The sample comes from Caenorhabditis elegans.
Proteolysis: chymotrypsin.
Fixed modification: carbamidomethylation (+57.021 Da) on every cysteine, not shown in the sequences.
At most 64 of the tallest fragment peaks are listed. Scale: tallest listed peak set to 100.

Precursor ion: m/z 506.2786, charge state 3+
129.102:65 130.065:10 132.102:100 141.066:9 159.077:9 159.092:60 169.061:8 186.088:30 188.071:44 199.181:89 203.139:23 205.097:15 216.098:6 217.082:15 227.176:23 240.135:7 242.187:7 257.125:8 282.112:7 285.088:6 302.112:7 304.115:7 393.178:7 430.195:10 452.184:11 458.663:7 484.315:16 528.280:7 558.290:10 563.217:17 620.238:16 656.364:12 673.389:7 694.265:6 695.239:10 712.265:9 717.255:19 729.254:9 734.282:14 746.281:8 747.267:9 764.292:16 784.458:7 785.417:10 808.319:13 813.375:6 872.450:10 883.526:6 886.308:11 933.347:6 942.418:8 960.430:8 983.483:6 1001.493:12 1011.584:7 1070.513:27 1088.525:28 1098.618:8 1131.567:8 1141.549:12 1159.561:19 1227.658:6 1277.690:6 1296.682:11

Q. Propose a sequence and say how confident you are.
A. LIKEGDKVGASESAL [0.99]

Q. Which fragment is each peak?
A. 132.102 = y1+; 199.181 = a2+; 203.139 = y2+; 216.098 = internal GAS; 227.176 = b2+; 304.115 = internal SES; 430.195 = internal KEGD; 484.315 = b4+; 656.364 = b6+; 784.458 = b7+; 883.526 = b8+; 1011.584 = b10+; 1098.618 = b11+; 1227.658 = b12+; 1296.682 = b13-H2O+